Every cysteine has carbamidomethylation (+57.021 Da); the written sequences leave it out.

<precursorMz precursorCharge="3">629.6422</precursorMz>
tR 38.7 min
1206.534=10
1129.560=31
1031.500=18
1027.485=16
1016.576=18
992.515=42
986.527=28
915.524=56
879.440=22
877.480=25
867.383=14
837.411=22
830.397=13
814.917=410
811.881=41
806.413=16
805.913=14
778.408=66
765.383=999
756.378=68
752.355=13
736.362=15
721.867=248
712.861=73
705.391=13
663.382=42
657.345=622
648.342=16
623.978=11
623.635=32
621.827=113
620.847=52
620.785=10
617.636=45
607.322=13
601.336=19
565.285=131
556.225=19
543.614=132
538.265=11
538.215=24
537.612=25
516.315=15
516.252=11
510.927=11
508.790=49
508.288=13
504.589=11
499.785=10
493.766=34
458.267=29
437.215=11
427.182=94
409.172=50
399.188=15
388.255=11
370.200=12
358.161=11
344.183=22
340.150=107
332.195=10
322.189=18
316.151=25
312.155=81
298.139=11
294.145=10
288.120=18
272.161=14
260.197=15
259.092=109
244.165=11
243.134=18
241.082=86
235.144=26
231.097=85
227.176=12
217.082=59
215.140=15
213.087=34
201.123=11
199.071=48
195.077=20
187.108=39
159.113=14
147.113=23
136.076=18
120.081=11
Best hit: EEVSEALHDVDFQQLK (firm)
Molecular formula: C82H127N21O30; Monoisotopic mass: 1885.9058 Da; Intensity explained: 79%; Precursor neutral mass: 1885.905 Da; Residues whose order the peaks leave open: H8-D9
Matched peaks: immonium F = 120.081; y_1 = 147.113; internal VS-CO = 159.113; internal VS = 187.108; internal SE-H2O = 199.071; internal SE = 217.082; a_2 = 231.097; b_2-H2O = 241.082; b_2 = 259.092; y_2 = 260.197; internal SEA = 288.120; internal EVS-H2O = 298.139; internal EVS = 316.151; internal ALH = 322.189; y_5^2 = 332.195; b_3-H2O = 340.150; b_3 = 358.161; y_3 = 388.255; b_4-H2O = 427.182; internal ALHD = 437.215; y_4 = 516.315; y_14^3 = 543.614; b_5-H2O = 556.225; y_9^2 = 565.285; y_10^2 = 621.827; precursor-H2O^3 = 623.635; y_11-H2O^2 = 648.342; y_11^2 = 657.345; y_5 = 663.382; y_12-H2O^2 = 712.861; y_12^2 = 721.867; y_13-H2O^2 = 756.378; y_13^2 = 765.383; y_6 = 778.408; y_14-H2O^2 = 805.913; y_14-H2O^2 iso1 = 806.413; y_14^2 = 814.917; y_7 = 877.480; y_15^2 = 879.440; y_9 = 1129.560; b_11-H2O = 1206.534

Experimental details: Note that fragmentation was by HCD. Origin: chemical peptide synthesis.